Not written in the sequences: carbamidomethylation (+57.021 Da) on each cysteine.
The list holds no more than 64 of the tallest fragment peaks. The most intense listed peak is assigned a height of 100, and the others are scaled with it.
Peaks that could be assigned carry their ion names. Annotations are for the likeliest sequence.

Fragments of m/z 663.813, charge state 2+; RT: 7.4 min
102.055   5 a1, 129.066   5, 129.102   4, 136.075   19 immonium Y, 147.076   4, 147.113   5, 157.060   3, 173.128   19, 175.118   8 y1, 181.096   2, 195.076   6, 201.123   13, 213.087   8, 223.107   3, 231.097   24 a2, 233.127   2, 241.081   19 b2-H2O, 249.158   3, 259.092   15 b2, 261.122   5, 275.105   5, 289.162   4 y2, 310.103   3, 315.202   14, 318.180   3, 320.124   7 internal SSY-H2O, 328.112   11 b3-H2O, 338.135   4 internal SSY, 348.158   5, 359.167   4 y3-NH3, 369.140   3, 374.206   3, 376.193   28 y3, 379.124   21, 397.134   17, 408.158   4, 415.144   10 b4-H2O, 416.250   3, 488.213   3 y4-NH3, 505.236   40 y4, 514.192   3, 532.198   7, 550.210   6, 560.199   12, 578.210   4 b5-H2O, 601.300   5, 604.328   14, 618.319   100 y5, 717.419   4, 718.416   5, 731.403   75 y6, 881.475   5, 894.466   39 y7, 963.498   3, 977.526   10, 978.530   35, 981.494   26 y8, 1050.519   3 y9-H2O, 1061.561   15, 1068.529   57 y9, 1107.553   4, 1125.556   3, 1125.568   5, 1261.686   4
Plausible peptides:
- EESSYILESNR | 0.99
Modifications: none
Bond coverage: 9 of 10
Precursor neutral mass: 1325.611 Da
Residues the ladder does not order: none

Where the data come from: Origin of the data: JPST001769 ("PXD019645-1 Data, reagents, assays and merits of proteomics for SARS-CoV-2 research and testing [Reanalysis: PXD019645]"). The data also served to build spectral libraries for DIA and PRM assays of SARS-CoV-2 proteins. Proteins were digested with trypsin. The instrument used was Orbitrap Fusion Lumos.